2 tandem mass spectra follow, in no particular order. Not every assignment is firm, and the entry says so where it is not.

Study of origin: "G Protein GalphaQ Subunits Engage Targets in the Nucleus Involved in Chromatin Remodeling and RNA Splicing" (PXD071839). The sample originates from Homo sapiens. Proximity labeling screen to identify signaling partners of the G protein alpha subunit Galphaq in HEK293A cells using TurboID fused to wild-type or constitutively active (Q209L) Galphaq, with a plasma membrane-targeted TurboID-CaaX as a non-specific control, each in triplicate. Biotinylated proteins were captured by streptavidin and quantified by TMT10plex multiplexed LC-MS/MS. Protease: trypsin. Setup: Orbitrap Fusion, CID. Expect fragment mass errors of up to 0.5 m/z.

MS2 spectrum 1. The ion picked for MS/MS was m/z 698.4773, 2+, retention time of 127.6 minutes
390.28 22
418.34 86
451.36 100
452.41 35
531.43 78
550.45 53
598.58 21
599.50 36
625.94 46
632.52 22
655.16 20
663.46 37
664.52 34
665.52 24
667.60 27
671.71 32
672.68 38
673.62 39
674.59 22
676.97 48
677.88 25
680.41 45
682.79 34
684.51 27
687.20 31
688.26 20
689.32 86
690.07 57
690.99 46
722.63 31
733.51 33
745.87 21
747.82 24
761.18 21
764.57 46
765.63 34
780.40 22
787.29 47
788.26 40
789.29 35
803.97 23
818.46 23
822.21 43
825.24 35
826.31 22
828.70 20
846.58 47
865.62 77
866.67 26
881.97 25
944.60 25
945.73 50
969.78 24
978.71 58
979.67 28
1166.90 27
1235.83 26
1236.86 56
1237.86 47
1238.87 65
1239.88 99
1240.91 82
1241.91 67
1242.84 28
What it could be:
1) [TMTpro]-LITTLVK[TMTpro] | low
2) [TMTpro]-LLTTLVK[TMTpro] | low
Fragment annotation, taking the likeliest candidate: 390.28 (a1), 418.34 (b1), 451.36 (y1), 452.41 (y1+i), 531.43 (b2), 550.45 (y2), 632.52 (b3), 663.46 (y3), 689.32 (precursor-18(2+)), 733.51 (b4), 764.57 (y4), 846.58 (b5), 865.62 (y5), 866.67 (y5+i), 945.73 (b6), 978.71 (y6), 979.67 (y6+i)

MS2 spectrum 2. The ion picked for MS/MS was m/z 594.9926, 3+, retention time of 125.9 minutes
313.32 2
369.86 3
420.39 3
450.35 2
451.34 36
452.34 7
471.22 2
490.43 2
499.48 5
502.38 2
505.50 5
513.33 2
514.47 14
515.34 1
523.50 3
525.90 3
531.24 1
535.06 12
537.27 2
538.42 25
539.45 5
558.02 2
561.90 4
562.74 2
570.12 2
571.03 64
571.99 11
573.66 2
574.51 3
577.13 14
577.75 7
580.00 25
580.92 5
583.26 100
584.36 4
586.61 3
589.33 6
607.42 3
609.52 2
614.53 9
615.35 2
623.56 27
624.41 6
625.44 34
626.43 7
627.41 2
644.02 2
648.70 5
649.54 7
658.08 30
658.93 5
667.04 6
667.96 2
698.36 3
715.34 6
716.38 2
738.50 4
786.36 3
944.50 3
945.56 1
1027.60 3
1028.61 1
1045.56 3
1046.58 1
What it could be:
1) [TMTpro]-ELEMHTISSK[TMTpro] | moderate
Fragment annotation: 420.39 (y5(2+)), 451.34 (y1), 452.34 (y1+i), 514.47 (b6-18(2+)), 523.50 (b6(2+)), 538.42 (y2), 539.45 (y2+i), 571.03 (b7-18(2+)), 580.00 (b7(2+)), 607.42 (y3-18), 614.53 (b8-18(2+)), 623.56 (b8(2+)), 625.44 (y3), 626.43 (y3+i), 658.08 (b9-18(2+)), 738.50 (y4), 944.50 (b5), 945.56 (b5+i), 1027.60 (b6-18), 1028.61 (b6-18+i), 1045.56 (b6), 1046.58 (b6+i)